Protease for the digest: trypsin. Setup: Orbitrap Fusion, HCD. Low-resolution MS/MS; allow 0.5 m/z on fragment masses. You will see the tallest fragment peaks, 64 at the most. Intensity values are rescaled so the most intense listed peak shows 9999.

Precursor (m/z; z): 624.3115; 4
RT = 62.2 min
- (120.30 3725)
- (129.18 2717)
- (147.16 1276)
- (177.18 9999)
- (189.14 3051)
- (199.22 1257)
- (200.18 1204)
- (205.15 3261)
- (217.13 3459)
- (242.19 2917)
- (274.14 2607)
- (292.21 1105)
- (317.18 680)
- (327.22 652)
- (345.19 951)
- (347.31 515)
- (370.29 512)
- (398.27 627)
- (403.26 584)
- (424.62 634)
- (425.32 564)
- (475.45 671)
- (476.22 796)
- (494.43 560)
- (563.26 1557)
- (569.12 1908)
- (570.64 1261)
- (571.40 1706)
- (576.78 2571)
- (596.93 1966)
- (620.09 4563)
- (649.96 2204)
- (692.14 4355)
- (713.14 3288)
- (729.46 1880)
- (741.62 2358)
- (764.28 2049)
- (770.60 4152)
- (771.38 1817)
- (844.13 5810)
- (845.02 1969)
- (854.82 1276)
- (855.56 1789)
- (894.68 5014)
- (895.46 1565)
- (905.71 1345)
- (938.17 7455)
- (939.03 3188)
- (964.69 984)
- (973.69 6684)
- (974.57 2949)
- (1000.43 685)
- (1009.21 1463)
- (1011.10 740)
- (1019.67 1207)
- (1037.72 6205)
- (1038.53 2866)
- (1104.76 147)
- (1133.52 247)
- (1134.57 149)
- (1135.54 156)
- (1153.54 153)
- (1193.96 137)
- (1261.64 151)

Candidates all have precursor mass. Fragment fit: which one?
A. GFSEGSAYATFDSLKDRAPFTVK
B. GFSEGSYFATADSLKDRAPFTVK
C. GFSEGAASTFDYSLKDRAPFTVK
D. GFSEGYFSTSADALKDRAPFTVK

Answer: C
Number of matched b and y ions: 11 for A, 10 for B, 20 for C and 10 for D.

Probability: 0.99
Identified fragments: 177.18 -> a2, 938.17 -> y16²⁺, 973.69 -> y17²⁺, 1037.72 -> y19²⁺, 844.13 -> y14²⁺, 894.68 -> y15²⁺, 692.14 -> y19³⁺, 770.60 -> y13²⁺, 120.30 -> imm(F), 713.14 -> y12²⁺, 205.15 -> b2, 129.18 -> y1-H2O, 274.14 -> b3-H2O, 764.28 -> y21³⁺, 596.93 -> y15³⁺, 563.26 -> y14³⁺, 1009.21 -> y18²⁺, 147.16 -> y1, 292.21 -> b3, 964.69 -> y17-H2O²⁺, 476.22 -> y4-H2O, 403.26 -> b4-H2O, 494.43 -> y4, 347.31 -> y3, 1261.64 -> y11